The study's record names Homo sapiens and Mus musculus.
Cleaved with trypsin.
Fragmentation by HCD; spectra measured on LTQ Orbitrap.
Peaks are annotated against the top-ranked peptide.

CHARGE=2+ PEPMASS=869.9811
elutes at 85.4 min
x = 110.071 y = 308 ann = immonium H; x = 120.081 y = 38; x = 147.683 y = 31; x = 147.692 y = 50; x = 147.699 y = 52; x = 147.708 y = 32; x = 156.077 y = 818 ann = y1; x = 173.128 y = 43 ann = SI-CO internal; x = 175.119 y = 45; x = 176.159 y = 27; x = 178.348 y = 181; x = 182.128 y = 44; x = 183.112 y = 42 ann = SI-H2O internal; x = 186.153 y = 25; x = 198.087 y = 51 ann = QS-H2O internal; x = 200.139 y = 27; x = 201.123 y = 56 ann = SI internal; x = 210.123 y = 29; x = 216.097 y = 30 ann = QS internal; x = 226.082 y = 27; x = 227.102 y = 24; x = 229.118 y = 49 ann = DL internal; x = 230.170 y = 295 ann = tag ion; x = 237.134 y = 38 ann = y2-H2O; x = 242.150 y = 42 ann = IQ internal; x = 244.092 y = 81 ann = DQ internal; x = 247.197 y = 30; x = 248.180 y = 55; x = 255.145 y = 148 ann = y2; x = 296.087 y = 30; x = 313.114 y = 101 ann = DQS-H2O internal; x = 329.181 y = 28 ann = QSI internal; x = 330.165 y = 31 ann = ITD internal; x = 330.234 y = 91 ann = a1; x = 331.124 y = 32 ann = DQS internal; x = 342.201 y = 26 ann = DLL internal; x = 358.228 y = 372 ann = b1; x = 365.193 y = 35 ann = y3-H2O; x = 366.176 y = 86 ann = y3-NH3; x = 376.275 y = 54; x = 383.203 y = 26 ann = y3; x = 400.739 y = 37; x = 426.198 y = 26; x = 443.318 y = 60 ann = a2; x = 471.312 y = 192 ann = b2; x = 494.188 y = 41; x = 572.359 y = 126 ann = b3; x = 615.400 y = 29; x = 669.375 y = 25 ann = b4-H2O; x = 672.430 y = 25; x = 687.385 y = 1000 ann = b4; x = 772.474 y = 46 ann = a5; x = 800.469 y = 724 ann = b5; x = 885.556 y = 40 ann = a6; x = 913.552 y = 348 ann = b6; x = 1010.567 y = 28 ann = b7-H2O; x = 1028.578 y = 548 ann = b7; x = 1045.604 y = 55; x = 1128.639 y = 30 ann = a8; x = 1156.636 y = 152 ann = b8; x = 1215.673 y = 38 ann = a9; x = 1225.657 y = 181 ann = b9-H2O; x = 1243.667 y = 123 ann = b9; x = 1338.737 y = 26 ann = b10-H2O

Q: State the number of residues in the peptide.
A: The peptide has 13 residues.

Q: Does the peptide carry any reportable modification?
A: The answer is yes: a TMT 6/10/11-plex tag on the N-terminus.

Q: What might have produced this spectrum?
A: (tmt)-QITDLLDQSIQVH - confident

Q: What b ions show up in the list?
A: b1, b2, b3, b4, b5, b6, b7, b8 and b9.